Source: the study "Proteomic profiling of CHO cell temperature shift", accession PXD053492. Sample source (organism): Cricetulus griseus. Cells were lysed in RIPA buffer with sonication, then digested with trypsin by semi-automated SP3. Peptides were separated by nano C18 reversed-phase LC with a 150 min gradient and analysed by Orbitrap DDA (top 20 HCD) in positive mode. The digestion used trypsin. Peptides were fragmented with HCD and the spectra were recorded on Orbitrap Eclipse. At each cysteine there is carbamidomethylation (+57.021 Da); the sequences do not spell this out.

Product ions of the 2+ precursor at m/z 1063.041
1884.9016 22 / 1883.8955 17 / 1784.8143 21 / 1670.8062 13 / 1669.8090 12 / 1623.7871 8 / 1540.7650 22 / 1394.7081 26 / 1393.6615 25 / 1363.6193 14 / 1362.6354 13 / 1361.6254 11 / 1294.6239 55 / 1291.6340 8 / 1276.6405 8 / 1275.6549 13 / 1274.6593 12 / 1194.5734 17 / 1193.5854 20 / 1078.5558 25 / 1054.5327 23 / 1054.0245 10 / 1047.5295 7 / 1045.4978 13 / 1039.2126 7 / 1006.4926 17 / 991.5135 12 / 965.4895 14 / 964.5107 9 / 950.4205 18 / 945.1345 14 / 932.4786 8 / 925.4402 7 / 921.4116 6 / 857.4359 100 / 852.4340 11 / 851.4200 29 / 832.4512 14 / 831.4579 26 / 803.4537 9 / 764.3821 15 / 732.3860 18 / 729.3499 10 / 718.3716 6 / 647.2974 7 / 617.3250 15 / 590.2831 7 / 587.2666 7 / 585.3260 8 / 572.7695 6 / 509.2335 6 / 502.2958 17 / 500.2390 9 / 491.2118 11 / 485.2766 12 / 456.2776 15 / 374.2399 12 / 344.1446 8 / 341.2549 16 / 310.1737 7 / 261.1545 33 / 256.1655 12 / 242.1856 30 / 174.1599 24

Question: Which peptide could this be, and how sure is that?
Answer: IKVDEFVTDNLSFDQINK (firm)

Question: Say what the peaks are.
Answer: 261.15 is y2, 374.24 is y3, 502.30 is y4, 617.33 is y5, 764.38 is y6, 851.42 is y7, 964.51 is y8, 1078.56 is y9, 1193.59 is y10, 1294.62 is y11, 1540.77 is y13, 1669.81 is y14, 1784.81 is y15, 1883.90 is y16, 1006.49 is y17 2+, 242.19 is b2, 341.25 is b3, 456.28 is b4, 585.33 is b5, 732.39 is b6, 831.46 is b7, 1047.53 is b9, 1274.66 is b11, 1623.79 is b14, 485.28 is y4-NH3, 572.77 is b10-NH3 2+, 1054.02 is precursor-H2O 2+, 1054.53 is precursor-NH3 2+, 344.14 is int(VDE), 491.21 is int(VDEF), 1275.65 is b11 iso1, 1670.81 is y14 iso1, 1884.90 is y16 iso1

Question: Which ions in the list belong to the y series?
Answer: y2, y3, y4, y5, y6, y7, y8, y9, y10, y11, y13, y14, y15, y16 and y17.